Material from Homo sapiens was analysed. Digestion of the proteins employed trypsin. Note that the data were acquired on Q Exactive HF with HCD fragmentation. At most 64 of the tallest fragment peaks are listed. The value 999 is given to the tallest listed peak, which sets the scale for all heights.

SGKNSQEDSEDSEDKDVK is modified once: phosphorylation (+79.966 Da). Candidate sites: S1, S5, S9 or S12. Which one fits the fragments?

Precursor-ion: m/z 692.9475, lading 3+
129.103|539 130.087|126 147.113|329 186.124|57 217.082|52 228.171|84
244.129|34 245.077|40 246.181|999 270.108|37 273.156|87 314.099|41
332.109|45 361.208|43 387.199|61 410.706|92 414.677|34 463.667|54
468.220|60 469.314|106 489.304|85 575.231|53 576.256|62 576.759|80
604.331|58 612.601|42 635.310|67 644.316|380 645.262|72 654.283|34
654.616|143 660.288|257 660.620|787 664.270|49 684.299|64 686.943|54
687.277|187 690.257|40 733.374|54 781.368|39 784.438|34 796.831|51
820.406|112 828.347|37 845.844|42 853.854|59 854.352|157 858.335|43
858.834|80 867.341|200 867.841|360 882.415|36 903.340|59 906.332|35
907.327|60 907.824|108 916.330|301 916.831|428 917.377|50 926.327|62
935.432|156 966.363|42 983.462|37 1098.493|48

The modified residue is S5: SGKNS(ph)QEDSEDSEDKDVK. Checked against b3 at 273.156 and b4 at 387.199: S5 fits, no fit for S1. A fit to b8^2 at 463.667, y10^2 at 576.256 and b8 at 926.327 is obtained with S5 and not with S9. It is S5, and not S12, that fits y7^2 at 410.706, y7 at 820.406 and y8 at 935.432.

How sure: high, 99%
Peak annotations:
y1-H2O 129.103
y1-NH3 130.087
y1 147.113
GK internal 186.124
SE internal 217.082
y2-H2O 228.171
DK internal 244.129
ED internal 245.077
y2 246.181
b3 273.156
EDS-H2O internal 314.099
EDS internal 332.109
y3 361.208
b4 387.199
y7^2 410.706
b8-H3PO4^2 414.677
b8^2 463.667
y8^2 468.220
y4 489.304
y10^2 576.256
y10^2 M+1 576.759
y5 604.331
parent-H3PO4^3 660.288
parent-H2O^3 686.943
parent-NH3^3 687.277
y6 733.374
y14-H3PO4^2 796.831
y7 820.406
b8-H3PO4 828.347
y15-H3PO4^2 853.854
b16-H3PO4^2 867.341
b16-H3PO4^2 M+1 867.841
b16-H2O^2 907.327
b16-NH3^2 907.824
b16^2 916.330
b16^2 M+1 916.831
b8 926.327
y8 935.432